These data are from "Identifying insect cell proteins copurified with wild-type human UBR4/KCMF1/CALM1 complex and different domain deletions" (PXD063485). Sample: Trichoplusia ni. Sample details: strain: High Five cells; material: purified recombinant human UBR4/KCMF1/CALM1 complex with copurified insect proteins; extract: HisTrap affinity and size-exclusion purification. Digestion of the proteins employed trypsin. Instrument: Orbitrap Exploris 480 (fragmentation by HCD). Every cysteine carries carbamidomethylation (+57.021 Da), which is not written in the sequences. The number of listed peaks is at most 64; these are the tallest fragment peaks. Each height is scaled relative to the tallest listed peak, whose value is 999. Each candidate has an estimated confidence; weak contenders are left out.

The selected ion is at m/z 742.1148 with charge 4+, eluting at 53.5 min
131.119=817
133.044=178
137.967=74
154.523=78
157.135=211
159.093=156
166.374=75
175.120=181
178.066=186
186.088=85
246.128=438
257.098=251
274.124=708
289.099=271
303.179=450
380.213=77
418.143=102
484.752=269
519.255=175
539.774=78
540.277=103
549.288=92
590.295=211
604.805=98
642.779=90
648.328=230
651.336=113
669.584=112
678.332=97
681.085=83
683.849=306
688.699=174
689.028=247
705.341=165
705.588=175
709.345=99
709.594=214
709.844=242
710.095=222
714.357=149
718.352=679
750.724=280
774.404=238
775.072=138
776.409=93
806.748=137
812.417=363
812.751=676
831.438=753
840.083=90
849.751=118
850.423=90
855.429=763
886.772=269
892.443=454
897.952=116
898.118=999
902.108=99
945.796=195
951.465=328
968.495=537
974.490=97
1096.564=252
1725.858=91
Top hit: LCQENAWLRDELAAAQQHLQASEQR, probability 0.99
PTMs: only the fixed ones; Theoretical neutral mass: 2964.4261 Da; Precursor mass error: +1.4 ppm; Bond coverage: 18 of 24; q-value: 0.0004; Protein match: Kinesin light chain (LOC113503845, A0A7E5WLX2); Position in protein: 107-131; Protein's organism: Trichoplusia ni; Measured neutral mass: 2964.430 Da
Ion assignments: 898.118 = y(23)+++; 855.429 = y(22)+++; 831.438 = y(7)+; 274.124 = b(2)+; 718.352 = y(6)+; 812.751 = y(21)+++ isotope; 968.495 = y(8)+; 303.179 = y(2)+; 246.128 = a(2)+; 812.417 = y(21)+++; 951.465 = y(24)+++; 683.849 = y(12)++; 750.724 = y(19)+++; 289.099 = int. CQ; 484.752 = y(8)++; 1096.564 = y(9)+; 689.028 = y(18)+++ isotope; 774.404 = y(20)+++; 648.328 = y(11)++; 590.295 = y(5)+; 175.120 = y(1)+; 133.044 = imm(C(cam)); 519.255 = y(4)+; 688.699 = y(18)+++; 159.093 = imm(W); 897.952 = y(16)++; 540.277 = y(9)-H2O++ isotope; 418.143 = int. CQE; 186.088 = int. NA; 539.774 = y(9)-H2O++